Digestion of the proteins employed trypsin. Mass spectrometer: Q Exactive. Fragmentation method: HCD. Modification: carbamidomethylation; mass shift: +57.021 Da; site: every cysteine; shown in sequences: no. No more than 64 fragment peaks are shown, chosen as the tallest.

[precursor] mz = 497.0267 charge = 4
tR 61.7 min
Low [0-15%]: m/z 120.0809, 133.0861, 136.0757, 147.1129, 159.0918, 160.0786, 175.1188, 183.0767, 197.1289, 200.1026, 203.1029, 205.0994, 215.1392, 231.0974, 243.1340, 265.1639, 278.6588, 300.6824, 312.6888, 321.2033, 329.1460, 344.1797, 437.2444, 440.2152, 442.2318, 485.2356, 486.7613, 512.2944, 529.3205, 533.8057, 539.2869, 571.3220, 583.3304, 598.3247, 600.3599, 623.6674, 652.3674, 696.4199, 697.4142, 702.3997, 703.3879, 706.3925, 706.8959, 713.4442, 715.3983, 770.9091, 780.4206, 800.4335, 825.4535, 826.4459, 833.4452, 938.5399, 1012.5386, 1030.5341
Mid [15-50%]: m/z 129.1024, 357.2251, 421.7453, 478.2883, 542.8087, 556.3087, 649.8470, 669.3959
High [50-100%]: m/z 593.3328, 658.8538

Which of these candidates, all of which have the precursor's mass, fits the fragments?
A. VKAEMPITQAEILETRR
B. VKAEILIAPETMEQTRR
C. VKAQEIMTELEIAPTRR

C
Tally of matched b and y ions: 1 for A, 1 for B and 17 for C.

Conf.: almost certain, 98%
Annotation: {"175.1188": "y1", "200.1026": "int(AQ)", "203.1029": "int(TE-CO)", "215.1392": "int(EI-CO)", "231.0974": "int(TE)", "243.1340": "int(EI)", "265.1639": "y4 2+", "278.6588": "b5 2+", "300.6824": "y5 2+", "329.1460": "int(AQE)", "344.1797": "int(TEL)", "357.2251": "y6 2+", "421.7453": "y7 2+", "442.2318": "int(AQEI)", "478.2883": "y8 2+", "512.2944": "y4-NH3", "529.3205": "y4", "533.8057": "y9-H2O 2+", "539.2869": "b5-NH3", "542.8087": "y9 2+", "556.3087": "b5", "583.3304": "y5-NH3", "593.3328": "y10 2+", "600.3599": "y5", "649.8470": "y11-H2O 2+", "652.3674": "b6-NH3", "658.8538": "y11 2+", "669.3959": "b6", "696.4199": "y6-NH3", "706.3925": "y12-H2O 2+", "713.4442": "y6", "715.3983": "y12 2+", "770.9091": "y13-H2O 2+", "800.4335": "b7", "825.4535": "y7-NH3", "938.5399": "y8-NH3"}